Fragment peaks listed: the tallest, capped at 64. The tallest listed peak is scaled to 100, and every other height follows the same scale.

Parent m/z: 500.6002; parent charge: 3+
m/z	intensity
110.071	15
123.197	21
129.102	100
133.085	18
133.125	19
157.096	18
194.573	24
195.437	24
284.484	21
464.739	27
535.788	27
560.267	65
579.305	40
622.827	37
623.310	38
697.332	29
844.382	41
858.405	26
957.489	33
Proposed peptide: GVVSSILFHPDSNK, very strong
Molecular formula: C67H106N18O21
Calculated mass: 1498.7780 Da
Mass error: +0.5 ppm
Explained intensity: 65%
Bond coverage: 8 of 13
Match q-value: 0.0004
Interpreted peaks: 110.07 (H immonium), 129.10 (a2), 157.10 (b2), 535.79 (y9²⁺), 560.27 (y5), 579.31 (y10²⁺), 622.83 (y11²⁺), 697.33 (y6), 844.38 (y7), 957.49 (y8)

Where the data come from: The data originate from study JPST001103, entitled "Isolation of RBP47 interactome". Sample organism: Arabidopsis thaliana. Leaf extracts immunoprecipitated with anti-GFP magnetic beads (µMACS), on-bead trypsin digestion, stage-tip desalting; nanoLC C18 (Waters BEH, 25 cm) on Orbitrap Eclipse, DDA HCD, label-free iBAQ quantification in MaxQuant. Sample details: material: leaf; extract: anti-GFP immunoprecipitate, on-bead tryptic digest. Digestion of the proteins employed trypsin.